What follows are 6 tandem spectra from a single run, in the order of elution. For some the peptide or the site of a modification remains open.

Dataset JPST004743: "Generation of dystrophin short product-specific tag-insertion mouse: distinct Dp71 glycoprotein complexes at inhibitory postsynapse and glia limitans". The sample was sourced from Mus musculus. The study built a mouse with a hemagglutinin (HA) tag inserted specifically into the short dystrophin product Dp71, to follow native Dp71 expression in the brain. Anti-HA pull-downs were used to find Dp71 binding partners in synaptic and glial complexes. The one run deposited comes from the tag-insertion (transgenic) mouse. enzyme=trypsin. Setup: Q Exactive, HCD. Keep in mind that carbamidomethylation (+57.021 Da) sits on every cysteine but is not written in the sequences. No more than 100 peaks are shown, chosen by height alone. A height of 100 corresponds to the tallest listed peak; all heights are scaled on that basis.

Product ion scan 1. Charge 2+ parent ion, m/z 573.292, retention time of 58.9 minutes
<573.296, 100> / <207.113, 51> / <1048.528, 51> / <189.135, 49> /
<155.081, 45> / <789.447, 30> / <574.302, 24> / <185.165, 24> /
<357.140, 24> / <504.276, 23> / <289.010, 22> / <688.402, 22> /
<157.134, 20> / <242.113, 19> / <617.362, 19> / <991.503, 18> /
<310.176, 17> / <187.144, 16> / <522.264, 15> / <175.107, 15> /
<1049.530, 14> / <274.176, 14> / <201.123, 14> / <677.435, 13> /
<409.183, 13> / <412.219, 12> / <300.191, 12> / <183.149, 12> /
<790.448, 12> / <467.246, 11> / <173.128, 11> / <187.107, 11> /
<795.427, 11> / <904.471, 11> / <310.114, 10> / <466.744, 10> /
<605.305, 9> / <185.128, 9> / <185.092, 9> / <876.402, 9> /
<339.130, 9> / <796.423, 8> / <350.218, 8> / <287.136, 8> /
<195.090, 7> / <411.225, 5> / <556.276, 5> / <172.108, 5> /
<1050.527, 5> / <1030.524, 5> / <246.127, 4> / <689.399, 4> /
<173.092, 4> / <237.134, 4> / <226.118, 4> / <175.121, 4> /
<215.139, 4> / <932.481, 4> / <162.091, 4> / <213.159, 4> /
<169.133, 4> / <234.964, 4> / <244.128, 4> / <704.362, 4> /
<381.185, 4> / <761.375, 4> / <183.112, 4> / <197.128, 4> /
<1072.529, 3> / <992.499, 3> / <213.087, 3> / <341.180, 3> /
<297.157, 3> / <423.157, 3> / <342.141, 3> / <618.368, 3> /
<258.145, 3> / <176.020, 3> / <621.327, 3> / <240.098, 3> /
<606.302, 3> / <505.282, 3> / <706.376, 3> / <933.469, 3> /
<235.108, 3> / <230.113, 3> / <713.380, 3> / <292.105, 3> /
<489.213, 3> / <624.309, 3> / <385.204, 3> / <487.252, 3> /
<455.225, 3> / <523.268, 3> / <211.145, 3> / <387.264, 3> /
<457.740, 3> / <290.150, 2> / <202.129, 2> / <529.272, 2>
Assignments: 155.08 b2 | 172.11 y1-NH3 | 189.14 y1 | 242.11 b3 | 287.14 y2-NH3 | 339.13 b4-H2O | 357.14 b4 | 487.25 y4-NH3 | 504.28 y4 | 505.28 y4 13C | 573.30 prec++ | 617.36 y5 | 618.37 y5 13C | 688.40 y6 | 689.40 y6 13C | 789.45 y7 | 790.45 y7 13C | 904.47 y8 | 991.50 y9 | 992.50 y9 13C | 1030.52 y10-H2O | 1048.53 y10 | 1049.53 y10 13C | 1050.53 y10 13C2
Candidate: PGSDTALTVDR(me)
Estimated confidence: moderate
Could also be: PGSDTALTVD(me)R [very low]
Localization is not certain.

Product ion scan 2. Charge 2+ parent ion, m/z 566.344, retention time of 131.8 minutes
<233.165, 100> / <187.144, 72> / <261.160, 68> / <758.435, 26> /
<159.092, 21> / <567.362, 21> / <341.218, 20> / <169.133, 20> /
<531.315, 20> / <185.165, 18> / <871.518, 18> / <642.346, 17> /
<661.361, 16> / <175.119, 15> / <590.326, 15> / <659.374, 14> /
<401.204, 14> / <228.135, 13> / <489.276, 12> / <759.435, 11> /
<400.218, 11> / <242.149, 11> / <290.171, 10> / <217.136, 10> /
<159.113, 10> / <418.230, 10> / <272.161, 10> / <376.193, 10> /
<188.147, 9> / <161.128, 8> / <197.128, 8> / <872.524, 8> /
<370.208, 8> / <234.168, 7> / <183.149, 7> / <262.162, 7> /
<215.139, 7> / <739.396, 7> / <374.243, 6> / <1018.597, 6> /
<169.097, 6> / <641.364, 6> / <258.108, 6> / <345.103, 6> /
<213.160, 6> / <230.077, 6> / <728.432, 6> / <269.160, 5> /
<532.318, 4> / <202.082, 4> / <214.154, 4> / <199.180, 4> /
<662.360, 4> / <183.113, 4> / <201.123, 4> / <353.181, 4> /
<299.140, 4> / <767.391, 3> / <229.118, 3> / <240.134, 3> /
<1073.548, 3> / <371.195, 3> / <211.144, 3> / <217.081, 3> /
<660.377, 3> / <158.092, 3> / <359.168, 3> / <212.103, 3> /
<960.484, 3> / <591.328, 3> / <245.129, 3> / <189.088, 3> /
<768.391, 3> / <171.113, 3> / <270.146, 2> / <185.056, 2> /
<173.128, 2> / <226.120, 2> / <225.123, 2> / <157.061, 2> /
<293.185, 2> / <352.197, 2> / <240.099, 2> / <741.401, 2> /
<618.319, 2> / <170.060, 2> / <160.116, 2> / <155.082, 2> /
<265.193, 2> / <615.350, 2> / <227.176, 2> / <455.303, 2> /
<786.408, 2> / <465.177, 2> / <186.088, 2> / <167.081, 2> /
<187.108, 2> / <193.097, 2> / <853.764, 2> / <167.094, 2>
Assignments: 161.13 y1 | 185.17 internal-LV-CO | 213.16 internal-LV | 214.15 internal-QL-CO | 228.14 internal-VQ | 233.17 a2 | 234.17 a2 13C | 240.10 internal-QE-H2O | 242.15 internal-QL | 258.11 internal-QE | 261.16 b2 | 262.16 b2 13C | 272.16 y2-H2O | 290.17 y2 | 341.22 internal-LVQ | 353.18 internal-LQE-H2O | 370.21 internal-QLQ | 371.20 internal-LQE | 374.24 b3 | 400.22 y3-H2O | 401.20 y3-NH3 | 418.23 y3 | 455.30 b4-H2O | 531.32 y4 | 532.32 y4 13C | 641.36 y5-H2O | 642.35 y5-NH3 | 659.37 y5 | 660.38 y5 13C | 758.44 y6 | 759.44 y6 13C | 871.52 y7 | 872.52 y7 13C | 1018.60 y8
Candidate: LFLVQLQEK(me)
Estimated confidence: moderate
Could also be: LFLVQLQE(me)K [very low]
Localization is not certain.

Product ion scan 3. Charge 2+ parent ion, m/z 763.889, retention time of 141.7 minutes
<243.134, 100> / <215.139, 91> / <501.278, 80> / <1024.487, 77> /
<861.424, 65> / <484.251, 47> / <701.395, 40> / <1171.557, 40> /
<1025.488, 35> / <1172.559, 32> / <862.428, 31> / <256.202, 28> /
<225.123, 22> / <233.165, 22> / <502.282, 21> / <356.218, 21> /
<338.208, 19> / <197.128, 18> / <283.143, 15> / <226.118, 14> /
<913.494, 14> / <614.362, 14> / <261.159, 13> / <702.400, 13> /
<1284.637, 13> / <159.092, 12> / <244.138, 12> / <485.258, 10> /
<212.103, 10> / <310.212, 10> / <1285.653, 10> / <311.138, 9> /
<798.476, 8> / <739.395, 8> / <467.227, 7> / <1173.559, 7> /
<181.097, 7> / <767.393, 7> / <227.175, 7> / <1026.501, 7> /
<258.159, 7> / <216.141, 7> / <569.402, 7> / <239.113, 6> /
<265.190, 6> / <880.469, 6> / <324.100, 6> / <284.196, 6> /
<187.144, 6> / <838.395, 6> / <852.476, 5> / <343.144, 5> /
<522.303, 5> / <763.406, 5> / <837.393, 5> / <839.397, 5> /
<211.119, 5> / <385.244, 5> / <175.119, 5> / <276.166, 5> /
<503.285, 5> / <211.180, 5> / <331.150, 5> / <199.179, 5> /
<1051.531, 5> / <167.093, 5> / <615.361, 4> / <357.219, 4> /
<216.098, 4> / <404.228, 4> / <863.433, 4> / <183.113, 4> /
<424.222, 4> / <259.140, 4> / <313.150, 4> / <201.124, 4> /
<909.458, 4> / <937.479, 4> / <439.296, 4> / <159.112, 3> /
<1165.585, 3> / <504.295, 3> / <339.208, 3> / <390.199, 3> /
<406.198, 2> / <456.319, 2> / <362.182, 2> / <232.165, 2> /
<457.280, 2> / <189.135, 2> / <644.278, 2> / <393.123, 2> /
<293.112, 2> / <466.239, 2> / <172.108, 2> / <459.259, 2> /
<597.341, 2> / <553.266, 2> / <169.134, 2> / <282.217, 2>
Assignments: 172.11 y1-NH3 | 183.11 internal-SL-H2O | 189.14 y1 | 199.18 internal-LL-CO | 201.12 internal-SL | 215.14 a2 | 216.10 internal-QS | 216.14 a2 13C | 225.12 b2-H2O | 226.12 internal-PQ | 227.18 internal-LL | 233.17 internal-LF-CO | 243.13 b2 | 244.14 b2 13C | 258.16 y2-H2O | 259.14 y2-NH3 | 261.16 internal-LF | 276.17 y2 | 283.14 internal-FY-CO | 311.14 internal-FY | 313.15 internal-PQS | 324.10 internal-YC | 338.21 b3-H2O | 339.21 b3-H2O 13C | 356.22 b3 | 357.22 b3 13C | 404.23 y3 | 424.22 internal-LFY | 484.25 y4-NH3 | 485.26 y4-NH3 13C | 501.28 y4 | 502.28 y4 13C | 503.29 y4 13C2 | 597.34 y5-NH3 | 614.36 y5 | 615.36 y5 13C | 701.40 y6 | 702.40 y6 13C | 861.42 y7 | 862.43 y7 13C | 863.43 y7 13C2 | 1024.49 y8 | 1025.49 y8 13C | 1171.56 y9 | 1172.56 y9 13C | 1173.56 y9 13C2 | 1284.64 y10
Candidate: ELLFYCSLPQSR(me)
Estimated confidence: high
Elemental formula: C69H107N17O20S; Calculated monoisotopic mass: 1525.7599 Da; Cleavages seen: 10 of 11; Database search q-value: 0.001; Stretches of unproven order: E1-L2

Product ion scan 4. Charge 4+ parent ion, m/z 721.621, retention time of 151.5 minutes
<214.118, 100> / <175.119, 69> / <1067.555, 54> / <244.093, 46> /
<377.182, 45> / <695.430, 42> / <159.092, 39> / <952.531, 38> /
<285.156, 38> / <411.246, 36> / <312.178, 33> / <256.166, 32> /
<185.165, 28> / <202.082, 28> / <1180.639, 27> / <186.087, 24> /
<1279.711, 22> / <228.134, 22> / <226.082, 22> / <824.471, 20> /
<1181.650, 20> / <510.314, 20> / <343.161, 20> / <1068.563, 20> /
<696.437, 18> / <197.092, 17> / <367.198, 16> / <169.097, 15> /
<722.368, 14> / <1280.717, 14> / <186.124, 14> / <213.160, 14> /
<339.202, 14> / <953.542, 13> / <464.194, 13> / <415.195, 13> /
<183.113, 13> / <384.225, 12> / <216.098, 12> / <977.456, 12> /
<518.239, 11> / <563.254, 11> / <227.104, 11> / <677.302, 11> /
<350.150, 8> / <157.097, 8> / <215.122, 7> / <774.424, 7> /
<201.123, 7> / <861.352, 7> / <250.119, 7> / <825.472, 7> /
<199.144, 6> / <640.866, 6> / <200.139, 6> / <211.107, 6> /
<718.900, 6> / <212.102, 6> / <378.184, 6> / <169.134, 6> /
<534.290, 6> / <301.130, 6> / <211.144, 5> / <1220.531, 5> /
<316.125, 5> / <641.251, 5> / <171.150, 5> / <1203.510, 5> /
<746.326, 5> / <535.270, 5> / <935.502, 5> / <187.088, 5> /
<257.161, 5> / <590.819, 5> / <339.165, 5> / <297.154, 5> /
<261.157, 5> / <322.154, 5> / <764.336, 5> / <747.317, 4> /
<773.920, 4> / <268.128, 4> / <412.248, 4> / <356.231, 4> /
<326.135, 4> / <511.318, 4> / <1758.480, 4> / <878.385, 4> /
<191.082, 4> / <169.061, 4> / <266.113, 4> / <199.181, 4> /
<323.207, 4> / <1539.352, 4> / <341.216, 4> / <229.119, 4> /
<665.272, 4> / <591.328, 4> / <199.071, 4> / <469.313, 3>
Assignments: 157.10 internal-GV | 159.09 imm W | 171.15 internal-VV-CO | 175.12 y1 | 185.17 internal-VI-CO | 186.09 internal-QG | 186.12 a2 | 197.09 b2-NH3 | 199.14 internal-VV | 200.14 internal-VQ-CO | 201.12 internal-EV-CO | 202.08 internal-NS | 211.11 internal-EV-H2O | 213.16 internal-VI | 214.12 b2 | 215.12 b2 13C | 216.10 internal-NE-CO | 226.08 internal-NE-H2O | 228.13 internal-VQ | 229.12 internal-EV | 244.09 internal-NE | 256.17 internal-GVV | 285.16 internal-VQG | 301.13 internal-WN | 312.18 y2 | 316.13 internal-NSN | 322.15 internal-YW-CO | 343.16 internal-VNE | 350.15 internal-YW | 377.18 b3 | 378.18 b3 13C | 384.23 internal-VQGV | 411.25 y3 | 412.25 y3 13C | 415.20 internal-NSNV | 464.19 internal-NYW | 510.31 y4 | 511.32 y4 13C | 534.29 y9++ | 535.27 a4 | 563.25 b4 | 590.82 y10++ | 677.30 b5 | 695.43 y6 | 696.44 y6 13C | 746.33 b6-H2O | 747.32 b6-NH3 | 764.34 b6 | 773.92 y14-NH3++ | 774.42 y14-NH3++ 13C | 824.47 y7 | 825.47 y7 13C | 861.35 b7-NH3 | 878.39 b7 | 935.50 y8-NH3 | 952.53 y8 | 953.54 y8 13C | 977.46 b8 | 1067.56 y9 | 1068.56 y9 13C | 1180.64 y10 | 1181.65 y10 13C | 1203.51 b10-NH3 | 1220.53 b10 | 1279.71 y11 | 1280.72 y11 13C
Candidate: VNYWNSNVNEVQGVVIDQEGKVVHR as its M+1 isotope
Estimated confidence: very high
Elemental formula: C126H196N38O40; Calculated monoisotopic mass: 2881.4471 Da; Cleavages seen: 18 of 24; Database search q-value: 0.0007; Stretches of unproven order: V1-N2, N9-E10, V11-V14, G20-K21

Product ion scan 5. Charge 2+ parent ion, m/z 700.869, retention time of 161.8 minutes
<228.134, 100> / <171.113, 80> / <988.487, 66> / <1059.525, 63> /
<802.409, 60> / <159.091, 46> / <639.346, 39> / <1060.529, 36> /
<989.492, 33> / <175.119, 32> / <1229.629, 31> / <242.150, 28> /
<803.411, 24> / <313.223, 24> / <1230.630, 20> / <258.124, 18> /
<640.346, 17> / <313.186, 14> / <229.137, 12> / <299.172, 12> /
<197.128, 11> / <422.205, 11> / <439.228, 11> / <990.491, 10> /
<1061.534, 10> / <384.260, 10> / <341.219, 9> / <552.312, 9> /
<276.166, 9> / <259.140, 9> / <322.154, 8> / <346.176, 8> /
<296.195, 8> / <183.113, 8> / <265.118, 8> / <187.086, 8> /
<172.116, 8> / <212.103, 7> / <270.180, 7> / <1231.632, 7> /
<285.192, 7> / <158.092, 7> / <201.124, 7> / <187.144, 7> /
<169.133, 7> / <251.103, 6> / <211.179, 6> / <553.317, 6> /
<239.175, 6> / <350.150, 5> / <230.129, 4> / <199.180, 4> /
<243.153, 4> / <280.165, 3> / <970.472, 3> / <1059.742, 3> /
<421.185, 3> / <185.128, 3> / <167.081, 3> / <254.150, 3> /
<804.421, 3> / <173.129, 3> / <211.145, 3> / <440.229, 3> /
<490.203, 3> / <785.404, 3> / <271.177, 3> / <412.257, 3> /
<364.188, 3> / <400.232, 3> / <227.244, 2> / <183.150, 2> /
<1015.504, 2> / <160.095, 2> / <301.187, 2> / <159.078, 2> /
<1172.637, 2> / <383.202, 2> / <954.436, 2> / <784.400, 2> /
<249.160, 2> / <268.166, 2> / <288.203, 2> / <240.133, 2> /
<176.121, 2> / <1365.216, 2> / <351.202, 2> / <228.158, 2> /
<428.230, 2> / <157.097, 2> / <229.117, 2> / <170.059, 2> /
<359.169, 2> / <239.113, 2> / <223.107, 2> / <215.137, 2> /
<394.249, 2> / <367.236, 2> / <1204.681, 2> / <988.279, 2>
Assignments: 157.10 internal-VG | 158.09 y1-NH3 | 159.09 imm W | 160.10 imm W 13C | 171.11 b2 | 172.12 b2 13C | 173.13 internal-SL-CO | 175.12 y1 | 176.12 y1 13C | 183.11 internal-SL-H2O | 185.13 internal-LA | 201.12 internal-SL | 223.11 internal-YS-CO | 228.13 b3 | 229.14 b3 13C | 230.13 internal-AW-CO | 242.15 internal-GLA | 243.15 internal-GLA 13C | 251.10 internal-YS | 258.12 internal-AW | 259.14 y2-NH3 | 265.12 internal-YT | 270.18 internal-VGL | 276.17 y2 | 313.22 a4 | 322.15 internal-WY-CO | 341.22 b4 | 346.18 internal-YSL-H2O | 350.15 internal-WY | 364.19 internal-YSL | 384.26 a5 | 412.26 b5 | 421.19 internal-AWY | 422.21 y3-NH3 | 428.23 internal-GLAW | 439.23 y3 | 440.23 y3 13C | 552.31 y4 | 553.32 y4 13C | 639.35 y5 | 640.35 y5 13C | 784.40 y6-H2O | 785.40 y6-H2O 13C | 802.41 y6 | 803.41 y6 13C | 804.42 y6 13C2 | 970.47 y7-H2O | 988.49 y7 | 989.49 y7 13C | 990.49 y7 13C2 | 1059.53 y8 | 1060.53 y8 13C | 1061.53 y8 13C2 | 1229.63 y10 | 1230.63 y10 13C | 1231.63 y10 13C2
Candidate: AVGLAWYSLYTR as its M+1 isotope
Estimated confidence: high
Elemental formula: C67H98N16O17; Calculated monoisotopic mass: 1398.7296 Da; Cleavages seen: 10 of 11; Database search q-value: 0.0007; Stretches of unproven order: A1-V2

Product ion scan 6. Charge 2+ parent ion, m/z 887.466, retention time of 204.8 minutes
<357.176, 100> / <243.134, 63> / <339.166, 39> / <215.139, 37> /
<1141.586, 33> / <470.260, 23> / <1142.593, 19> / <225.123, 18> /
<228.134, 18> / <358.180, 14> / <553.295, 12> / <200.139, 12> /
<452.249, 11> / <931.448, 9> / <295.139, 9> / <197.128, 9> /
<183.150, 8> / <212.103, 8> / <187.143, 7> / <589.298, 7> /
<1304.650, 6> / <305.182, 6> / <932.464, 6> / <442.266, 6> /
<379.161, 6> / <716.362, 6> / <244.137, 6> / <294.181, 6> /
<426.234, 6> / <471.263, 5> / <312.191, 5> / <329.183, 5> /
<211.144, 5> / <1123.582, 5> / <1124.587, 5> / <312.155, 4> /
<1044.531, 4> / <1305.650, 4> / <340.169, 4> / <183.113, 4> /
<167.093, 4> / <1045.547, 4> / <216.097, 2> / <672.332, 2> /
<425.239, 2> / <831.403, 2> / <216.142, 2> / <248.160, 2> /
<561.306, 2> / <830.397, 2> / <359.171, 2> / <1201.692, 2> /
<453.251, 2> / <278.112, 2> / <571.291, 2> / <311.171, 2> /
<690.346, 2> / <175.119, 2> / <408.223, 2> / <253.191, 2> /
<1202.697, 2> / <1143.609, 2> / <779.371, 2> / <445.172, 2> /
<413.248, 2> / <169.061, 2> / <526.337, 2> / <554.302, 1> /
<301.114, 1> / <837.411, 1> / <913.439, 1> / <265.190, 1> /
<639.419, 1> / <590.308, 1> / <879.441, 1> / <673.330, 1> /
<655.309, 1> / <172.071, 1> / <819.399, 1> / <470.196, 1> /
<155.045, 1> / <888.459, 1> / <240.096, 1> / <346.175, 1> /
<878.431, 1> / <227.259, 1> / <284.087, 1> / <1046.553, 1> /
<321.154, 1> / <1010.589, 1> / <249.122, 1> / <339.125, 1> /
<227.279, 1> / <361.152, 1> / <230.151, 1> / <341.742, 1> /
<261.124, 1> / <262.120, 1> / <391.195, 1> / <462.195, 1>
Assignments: 183.15 internal-PL-CO | 200.14 internal-IN-CO | 211.14 internal-PL | 215.14 a2 | 216.10 internal-TN | 216.14 a2 13C | 225.12 b2-H2O | 228.13 internal-IN | 230.15 y2-H2O | 243.13 b2 | 244.14 b2 13C | 248.16 y2 | 249.12 internal-TF | 261.12 internal-YP | 278.11 internal-NY | 294.18 internal-PLT-H2O | 305.18 y3 | 312.19 internal-PLT | 329.18 a3 | 339.17 b3-H2O | 340.17 b3-H2O 13C | 357.18 b3 | 358.18 b3 13C | 361.15 internal-TNY-H2O | 379.16 internal-TNY | 391.20 internal-NLY | 426.23 internal-PLTN | 442.27 a4 | 452.25 y4 | 453.25 y4 13C | 470.26 b4 | 471.26 b4 13C | 553.30 y5 | 554.30 y5 13C | 589.30 internal-PLTNY | 690.35 internal-PLTNYT | 716.36 y6 | 830.40 y7 | 831.40 y7 13C | 913.44 y8-H2O | 931.45 y8 | 1044.53 y9 | 1123.58 y10-H2O | 1124.59 y10-H2O 13C | 1141.59 y10 | 1142.59 y10 13C | 1304.65 y11 | 1305.65 y11 13C
Candidate: (fo)-TINLYPLTNYTFGTK
Estimated confidence: high
Elemental formula: C83H124N18O25; Calculated monoisotopic mass: 1772.8985 Da; Cleavages seen: 12 of 14; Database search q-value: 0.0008; Stretches of unproven order: T1-I2, T14-K15